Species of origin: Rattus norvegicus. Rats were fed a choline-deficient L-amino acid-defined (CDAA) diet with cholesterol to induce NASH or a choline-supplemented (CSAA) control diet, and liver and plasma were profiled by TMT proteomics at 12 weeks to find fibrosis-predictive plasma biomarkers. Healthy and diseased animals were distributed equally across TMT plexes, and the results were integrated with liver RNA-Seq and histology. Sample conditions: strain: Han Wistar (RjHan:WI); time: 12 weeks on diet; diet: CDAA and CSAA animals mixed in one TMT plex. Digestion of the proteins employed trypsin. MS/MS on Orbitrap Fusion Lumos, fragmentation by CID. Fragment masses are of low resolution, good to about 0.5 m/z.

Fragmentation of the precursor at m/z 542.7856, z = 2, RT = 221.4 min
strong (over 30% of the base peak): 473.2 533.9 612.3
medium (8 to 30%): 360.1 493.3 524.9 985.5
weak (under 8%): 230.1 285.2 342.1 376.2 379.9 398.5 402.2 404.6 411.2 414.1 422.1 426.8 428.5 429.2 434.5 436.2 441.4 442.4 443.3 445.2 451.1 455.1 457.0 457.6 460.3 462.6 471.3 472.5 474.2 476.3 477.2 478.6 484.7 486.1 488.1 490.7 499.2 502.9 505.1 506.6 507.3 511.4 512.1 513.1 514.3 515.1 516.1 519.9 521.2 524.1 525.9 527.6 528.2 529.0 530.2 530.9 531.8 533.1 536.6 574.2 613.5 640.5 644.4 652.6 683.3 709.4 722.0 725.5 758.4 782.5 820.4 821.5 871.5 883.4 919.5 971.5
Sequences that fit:
1. [TMT6plex]-RSSYPVM[Oxidation] (0.30)
2. something else (0.70)
Ions assigned: 445.2 is a2; 473.2 is b2; 474.2 is b2 M+1; 524.9 is y4; 525.9 is y4 M+1; 533.9 is p-H2O 2+; 612.3 is y5; 919.5 is b6